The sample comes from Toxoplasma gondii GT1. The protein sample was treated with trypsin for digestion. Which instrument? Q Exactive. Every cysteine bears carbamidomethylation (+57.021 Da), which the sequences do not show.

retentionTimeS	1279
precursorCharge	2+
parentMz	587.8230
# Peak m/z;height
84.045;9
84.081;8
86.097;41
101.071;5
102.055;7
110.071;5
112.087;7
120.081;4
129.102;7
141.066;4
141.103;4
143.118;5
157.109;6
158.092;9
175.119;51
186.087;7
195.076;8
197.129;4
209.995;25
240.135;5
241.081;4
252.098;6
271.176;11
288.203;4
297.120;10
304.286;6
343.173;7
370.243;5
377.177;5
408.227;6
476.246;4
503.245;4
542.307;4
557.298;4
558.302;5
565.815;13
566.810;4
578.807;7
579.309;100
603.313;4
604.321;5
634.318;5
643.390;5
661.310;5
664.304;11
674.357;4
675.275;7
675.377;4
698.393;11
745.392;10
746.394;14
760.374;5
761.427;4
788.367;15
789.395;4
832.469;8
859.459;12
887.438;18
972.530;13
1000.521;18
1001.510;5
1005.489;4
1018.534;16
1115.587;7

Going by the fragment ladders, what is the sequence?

With m/z 587.8230 and charge 2+, the precursor has a neutral mass of 1173.631 Da.

y series from the C-terminal end, starting value H2O + H+ (19.018):
y1 175.119: +156.101 = R
y2 288.203: +113.084 = L/I
y? 761.427: +473.224 = a gap (residues unknown)
y? 832.469: +71.042 = A
y? 1018.534: +186.065 = tentatively W, or A + D, or E + G, order unknown
Interval from the last y ion to the full peptide (MH+): 156.10 = R

b-ion series, N-terminus onward, starting at 1.007 (a proton):
b? 343.173: +342.166 = tentatively R + W, order unknown
b? 675.275: +332.102 = a gap (residues unknown)
b? 788.367: +113.092 = L/I
b? 887.438: +99.071 = V
b? 1000.521: +113.083 = L/I
Remaining mass between the last b ion and MH+ - H2O: 156.11 = R

From b 675.275, y 761.427 and the neutral mass: 261.06 = a gap (residues unknown)

Putting the steps together: R<186.065>A<261.06>LVLR. This is not a full sequence. L stands for leucine or isoleucine, which have the same mass.

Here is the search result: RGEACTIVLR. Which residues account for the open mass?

186.065: GE, 186.064 by calculation
261.06: C[Carbamidomethyl]T, 261.078 by calculation
Peptide mass: 1173.629 Da (calculated).

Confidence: confident, 99%
Fragment annotation:
84.045	immonium E-18
86.097	immonium L/I
102.055	immonium E
112.087	immonium R-17
157.109	y1-18
158.092	y1-17
175.119	y1
271.176	y2-17
288.203	y2
343.173	b3
370.243	y3-17
408.227	y7-17^2+
578.807	p-18^2+
579.309	p-17^2+
675.275	b6
760.374	a7
761.427	y6
788.367	b7
832.469	y7
887.438	b8
972.530	a9
1000.521	b9
1001.510	y9-17
1018.534	y9